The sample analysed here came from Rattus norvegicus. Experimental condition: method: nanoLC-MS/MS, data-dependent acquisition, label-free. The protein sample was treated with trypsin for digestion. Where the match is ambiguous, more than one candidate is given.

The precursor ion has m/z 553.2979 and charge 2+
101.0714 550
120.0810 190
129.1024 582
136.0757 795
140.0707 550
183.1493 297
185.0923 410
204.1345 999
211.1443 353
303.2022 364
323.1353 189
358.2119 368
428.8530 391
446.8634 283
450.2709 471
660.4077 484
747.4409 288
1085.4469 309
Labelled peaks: imm(Q) 101.07; imm(F) 120.08; y1-H2O+ 129.10; y2+ 204.13; y3+ 303.20; internal PLF 358.21; y4+ 450.27; y6+ 660.41; y7+ 747.44
Top hit: ETQSPLFVGK - very high
Modifications: none; Monoisotopic mass: 1104.5815 Da; Precursor mass error: -0.3 ppm; Backbone bonds with an ion: 5 of 9; Species: Rattus norvegicus; Neutral mass: 1104.581 Da; Cleavage: one end was not made by the enzyme; Order not fixed by the main ion series: E1-Q3, P5-L6, G9-K10